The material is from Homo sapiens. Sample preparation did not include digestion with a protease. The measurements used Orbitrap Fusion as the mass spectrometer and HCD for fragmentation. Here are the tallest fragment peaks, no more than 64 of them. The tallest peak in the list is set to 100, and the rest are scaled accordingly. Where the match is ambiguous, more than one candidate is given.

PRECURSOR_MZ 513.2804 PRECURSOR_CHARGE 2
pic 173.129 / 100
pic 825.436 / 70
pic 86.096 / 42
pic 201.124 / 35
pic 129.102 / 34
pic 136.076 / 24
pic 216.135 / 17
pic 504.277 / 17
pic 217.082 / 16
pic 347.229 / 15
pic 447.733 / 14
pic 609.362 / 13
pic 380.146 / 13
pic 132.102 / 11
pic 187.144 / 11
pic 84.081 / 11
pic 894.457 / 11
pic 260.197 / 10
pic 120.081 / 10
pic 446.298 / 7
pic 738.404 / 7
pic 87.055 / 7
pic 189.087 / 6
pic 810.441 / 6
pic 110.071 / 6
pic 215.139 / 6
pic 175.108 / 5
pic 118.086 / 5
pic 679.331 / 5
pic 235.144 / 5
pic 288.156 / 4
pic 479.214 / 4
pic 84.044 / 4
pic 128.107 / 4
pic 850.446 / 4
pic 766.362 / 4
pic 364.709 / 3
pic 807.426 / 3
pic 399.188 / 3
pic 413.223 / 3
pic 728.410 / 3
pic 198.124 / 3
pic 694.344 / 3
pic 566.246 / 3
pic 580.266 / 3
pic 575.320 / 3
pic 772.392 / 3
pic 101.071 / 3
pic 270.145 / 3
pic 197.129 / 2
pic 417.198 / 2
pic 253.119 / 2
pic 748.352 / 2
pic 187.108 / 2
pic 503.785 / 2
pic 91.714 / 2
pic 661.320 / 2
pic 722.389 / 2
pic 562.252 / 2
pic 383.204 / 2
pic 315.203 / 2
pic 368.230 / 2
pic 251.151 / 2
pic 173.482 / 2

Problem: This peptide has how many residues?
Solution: Peptide length = 9 residues.

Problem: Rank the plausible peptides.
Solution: SVTYDLSKL, probability 99%

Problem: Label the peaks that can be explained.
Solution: 84.08 (imm. K-NH3) | 86.10 (imm. L/I) | 132.10 (y1) | 136.08 (imm. Y) | 187.11 (b2) | 260.20 (y2) | 270.15 (b3-H2O) | 288.16 (b3) | 347.23 (y3) | 380.15 (internal TYD) | 447.73 (b8++) | 479.21 (internal VTYD) | 504.28 (p-H2O++) | 566.25 (b5) | 661.32 (b6-H2O) | 679.33 (b6) | 738.40 (y6) | 748.35 (b7-H2O) | 766.36 (b7) | 894.46 (b8)

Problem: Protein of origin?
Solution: Zinc finger CCHC domain-containing protein 8 (ZCCHC8, Q6NZY4), residues 356 to 364.

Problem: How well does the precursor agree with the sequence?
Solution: We calculate m/z 513.2793, so the error is +2.1 ppm.